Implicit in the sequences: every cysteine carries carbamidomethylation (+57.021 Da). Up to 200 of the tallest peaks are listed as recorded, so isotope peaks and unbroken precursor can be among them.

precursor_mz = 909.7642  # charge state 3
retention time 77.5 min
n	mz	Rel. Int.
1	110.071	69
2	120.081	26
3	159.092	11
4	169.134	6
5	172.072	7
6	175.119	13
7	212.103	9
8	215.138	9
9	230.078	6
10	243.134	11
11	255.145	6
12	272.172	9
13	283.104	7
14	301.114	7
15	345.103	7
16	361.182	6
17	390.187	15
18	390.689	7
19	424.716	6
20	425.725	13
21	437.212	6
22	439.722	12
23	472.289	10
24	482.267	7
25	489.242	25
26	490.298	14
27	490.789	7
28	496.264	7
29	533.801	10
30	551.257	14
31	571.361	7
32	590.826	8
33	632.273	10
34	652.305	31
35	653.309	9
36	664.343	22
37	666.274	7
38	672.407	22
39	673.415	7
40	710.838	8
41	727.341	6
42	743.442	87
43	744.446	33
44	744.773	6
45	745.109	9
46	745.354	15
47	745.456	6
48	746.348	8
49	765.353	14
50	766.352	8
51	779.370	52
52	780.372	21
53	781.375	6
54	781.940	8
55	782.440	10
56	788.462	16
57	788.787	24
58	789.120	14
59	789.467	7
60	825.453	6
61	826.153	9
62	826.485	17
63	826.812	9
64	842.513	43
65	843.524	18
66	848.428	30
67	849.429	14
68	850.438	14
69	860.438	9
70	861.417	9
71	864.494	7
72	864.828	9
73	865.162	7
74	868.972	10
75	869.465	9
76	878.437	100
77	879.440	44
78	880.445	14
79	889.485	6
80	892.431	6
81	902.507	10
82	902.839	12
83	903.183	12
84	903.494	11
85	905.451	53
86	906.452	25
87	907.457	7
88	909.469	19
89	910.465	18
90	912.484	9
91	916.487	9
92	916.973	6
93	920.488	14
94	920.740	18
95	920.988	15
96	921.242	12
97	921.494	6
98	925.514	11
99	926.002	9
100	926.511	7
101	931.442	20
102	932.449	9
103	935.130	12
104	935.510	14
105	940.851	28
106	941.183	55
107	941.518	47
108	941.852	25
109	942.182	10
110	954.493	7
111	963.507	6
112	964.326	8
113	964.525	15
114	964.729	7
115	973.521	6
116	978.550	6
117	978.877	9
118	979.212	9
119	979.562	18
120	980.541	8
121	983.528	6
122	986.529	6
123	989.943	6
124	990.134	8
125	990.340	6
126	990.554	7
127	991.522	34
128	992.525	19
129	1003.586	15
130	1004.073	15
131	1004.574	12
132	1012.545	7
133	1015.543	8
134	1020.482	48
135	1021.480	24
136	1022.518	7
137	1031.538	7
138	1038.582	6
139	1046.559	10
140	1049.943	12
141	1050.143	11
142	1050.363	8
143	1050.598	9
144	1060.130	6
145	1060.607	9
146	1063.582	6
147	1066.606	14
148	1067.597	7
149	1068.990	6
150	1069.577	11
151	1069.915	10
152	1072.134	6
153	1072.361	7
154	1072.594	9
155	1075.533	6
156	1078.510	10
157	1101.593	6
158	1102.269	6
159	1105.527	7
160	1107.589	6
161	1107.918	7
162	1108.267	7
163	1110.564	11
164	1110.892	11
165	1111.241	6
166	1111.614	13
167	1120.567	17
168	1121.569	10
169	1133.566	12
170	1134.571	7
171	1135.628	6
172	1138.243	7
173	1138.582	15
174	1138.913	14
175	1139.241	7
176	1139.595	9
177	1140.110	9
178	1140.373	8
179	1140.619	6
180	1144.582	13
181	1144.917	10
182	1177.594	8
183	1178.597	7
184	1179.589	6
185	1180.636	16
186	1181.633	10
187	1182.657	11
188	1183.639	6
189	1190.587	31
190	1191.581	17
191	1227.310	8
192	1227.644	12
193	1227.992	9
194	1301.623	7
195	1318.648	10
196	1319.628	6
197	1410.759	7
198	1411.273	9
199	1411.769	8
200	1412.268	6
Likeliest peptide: M(ox)GADGLALWFTTEQGLDGPVYGAADR
Probability correct: 99%
Alternative assignments: none close
Modifications: oxidation on M1
Chemical formula: C120H179N31O40S
Explained intensity: 19%
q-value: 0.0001
Peak assignments: y1 = 175.119; y3 = 361.182; y5 = 489.242; y6 = 652.305; y8 = 848.428; y8^2 = 424.716; y9 = 905.451; y10 = 1020.482; y11 = 1133.566; y12 = 1190.587; y13 = 1318.648; b7 = 632.273; b8 = 745.354; b9 = 931.442; b10 = 1078.510; y13-NH3 = 1301.623; y20-NH3^2 = 1075.533; b3-CH4SO = 212.103; b8-H2O = 727.341; int GADG = 301.114; F immonium = 120.081; W immonium = 159.092; y6 iso1 = 653.309; y8 iso1 = 849.429; y8 iso2 = 850.438; y9 iso1 = 906.452; y9 iso2 = 907.457; b9 iso1 = 932.449; y10 iso1 = 1021.480; y11 iso1 = 1134.571; y12 iso1 = 1191.581

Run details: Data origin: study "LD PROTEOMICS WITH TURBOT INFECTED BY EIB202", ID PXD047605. The material is from Scophthalmus maximus. Experimental condition: material: liver lipid droplets; time: 48 hours post-injection; treatment: PBS injection (control). The protein sample was treated with trypsin for digestion. Spectra were recorded on Q Exactive HF using HCD fragmentation.